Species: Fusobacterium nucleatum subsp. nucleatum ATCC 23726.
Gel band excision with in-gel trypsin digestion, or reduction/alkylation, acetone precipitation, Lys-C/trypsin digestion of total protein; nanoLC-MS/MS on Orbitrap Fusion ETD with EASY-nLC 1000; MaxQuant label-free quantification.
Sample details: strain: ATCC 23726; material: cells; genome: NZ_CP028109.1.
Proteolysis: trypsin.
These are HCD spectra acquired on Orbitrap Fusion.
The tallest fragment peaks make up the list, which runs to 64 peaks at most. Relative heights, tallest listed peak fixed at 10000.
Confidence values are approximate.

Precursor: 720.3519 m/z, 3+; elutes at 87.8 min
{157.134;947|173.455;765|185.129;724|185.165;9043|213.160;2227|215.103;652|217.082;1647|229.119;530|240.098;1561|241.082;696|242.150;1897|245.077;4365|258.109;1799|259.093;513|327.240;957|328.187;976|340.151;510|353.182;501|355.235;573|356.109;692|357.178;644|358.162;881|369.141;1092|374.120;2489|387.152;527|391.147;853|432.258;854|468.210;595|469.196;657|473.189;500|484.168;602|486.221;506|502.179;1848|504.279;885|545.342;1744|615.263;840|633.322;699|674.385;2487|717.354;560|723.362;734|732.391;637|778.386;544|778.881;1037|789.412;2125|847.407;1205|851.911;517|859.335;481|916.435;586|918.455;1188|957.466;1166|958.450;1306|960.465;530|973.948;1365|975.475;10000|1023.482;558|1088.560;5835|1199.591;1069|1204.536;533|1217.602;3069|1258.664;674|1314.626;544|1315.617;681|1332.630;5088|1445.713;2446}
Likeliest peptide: IVDEEQLDELGEDELREK
Reliability: near certain, 99%
Modified residues: none; Calculated mass: 2158.0277 Da; Bond coverage: 14 of 17; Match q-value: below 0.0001; Source protein: RNA polymerase sigma factor SigA (rpoD, D5RBS4); Residues: 55-72; Species: Fusobacterium nucleatum; Neutral mass: 2158.034 Da; Order taken from the database: E5-Q6, R16-K18
Ion assignments:
{157.134;947 = n/a|173.455;765 = n/a|185.129;724 = n/a|185.165;9043 = a2|213.160;2227 = b2|215.103;652 = internal VD|217.082;1647 = internal DE-28|229.119;530 = internal LD|240.098;1561 = internal EQ-18|241.082;696 = internal EE-18|242.150;1897 = internal QL|245.077;4365 = internal DE|258.109;1799 = internal EQ|259.093;513 = internal EE|327.240;957 = n/a|328.187;976 = b3|340.151;510 = internal LDE-18|353.182;501 = n/a|355.235;573 = n/a|356.109;692 = internal DEE-18|357.178;644 = internal QLD|358.162;881 = internal LDE|369.141;1092 = internal EEQ-18|374.120;2489 = internal DEE|387.152;527 = internal EEQ|391.147;853 = n/a|432.258;854 = y3|468.210;595 = n/a|469.196;657 = n/a|473.189;500 = internal VDEE|484.168;602 = n/a|486.221;506 = internal EQLD|502.179;1848 = internal DEEQ|504.279;885 = n/a|545.342;1744 = y4|615.263;840 = n/a|633.322;699 = n/a|674.385;2487 = y5|717.354;560 = n/a|723.362;734 = y12^2|732.391;637 = n/a|778.386;544 = y13-18^2|778.881;1037 = y13-17^2|789.412;2125 = y6|847.407;1205 = n/a|851.911;517 = y14^2|859.335;481 = n/a|916.435;586 = y15^2|918.455;1188 = y7|957.466;1166 = y8-18|958.450;1306 = y8-17|960.465;530 = n/a|973.948;1365 = y16^2|975.475;10000 = y8|1023.482;558 = y17^2|1088.560;5835 = y9|1199.591;1069 = y10-18|1204.536;533 = n/a|1217.602;3069 = y10|1258.664;674 = n/a|1314.626;544 = y11-18|1315.617;681 = n/a|1332.630;5088 = y11|1445.713;2446 = y12}